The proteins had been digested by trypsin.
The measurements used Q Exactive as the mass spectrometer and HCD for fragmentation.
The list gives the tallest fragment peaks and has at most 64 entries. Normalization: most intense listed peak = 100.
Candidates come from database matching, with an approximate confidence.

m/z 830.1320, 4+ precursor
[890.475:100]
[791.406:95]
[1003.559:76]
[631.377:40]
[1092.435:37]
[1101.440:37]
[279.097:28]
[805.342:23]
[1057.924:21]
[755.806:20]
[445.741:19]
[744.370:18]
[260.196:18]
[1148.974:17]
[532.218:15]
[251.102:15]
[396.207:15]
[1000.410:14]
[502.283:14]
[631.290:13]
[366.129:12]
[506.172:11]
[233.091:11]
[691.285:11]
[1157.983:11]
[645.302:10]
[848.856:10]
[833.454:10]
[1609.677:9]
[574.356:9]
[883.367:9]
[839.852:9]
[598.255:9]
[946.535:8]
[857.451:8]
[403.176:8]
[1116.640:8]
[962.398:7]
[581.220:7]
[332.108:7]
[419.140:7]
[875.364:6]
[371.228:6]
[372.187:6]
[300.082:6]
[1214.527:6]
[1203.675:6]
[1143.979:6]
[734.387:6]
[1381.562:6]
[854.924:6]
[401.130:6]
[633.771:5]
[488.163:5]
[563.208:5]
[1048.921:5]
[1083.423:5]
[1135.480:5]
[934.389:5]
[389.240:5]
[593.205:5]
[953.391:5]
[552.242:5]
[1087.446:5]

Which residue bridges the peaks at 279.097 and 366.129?
A residue mass of 87.032, that of serine (S), matches the observed gap of 87.032.

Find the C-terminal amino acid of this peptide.
Lysine, i.e. K.

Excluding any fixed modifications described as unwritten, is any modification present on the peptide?
Yes, carbamidomethylation on C24 and carbamidomethylation on K26.

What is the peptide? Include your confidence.
YDSSQGKYEHADEVSSTDDSIIVC[Carbamidomethyl]GK[Carbamidomethyl]EIK
Match confidence: probable, 90%

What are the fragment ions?
890.475  y7
791.406  y6
1003.559  y8
631.377  y5
1092.435  b20-H2O++
1101.440  b20++
279.097  b2
805.342  b14++
1057.924  b19++
755.806  b13++
445.741  y7++
260.196  y2
1148.974  b21-H2O++
532.218  internal C[Carbamidomethyl]GK[Carbamidomethyl]E
251.102  a2
396.207  y6++
1000.410  b18++
502.283  y8++
366.129  b3
691.285  b12++
1157.983  b21++
848.856  b15++
1609.677  b14
574.356  y4
883.367  b16-H2O++
839.852  b15-H2O++
598.255  b10++
403.176  internal C[Carbamidomethyl]GK[Carbamidomethyl]
1116.640  y9
581.220  b5
332.108  internal TDD
419.140  internal STDD
371.228  y3-H2O
372.187  internal GK[Carbamidomethyl]E
1214.527  b22++
1203.675  y10
1381.562  b12
854.924  y15++
633.771  b11++
563.208  b5-H2O
1048.921  b19-H2O++
934.389  b17-NH3++
389.240  y3

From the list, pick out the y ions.
y2, y3, y4, y5, y6, y7, y8, y9, y10 and y15.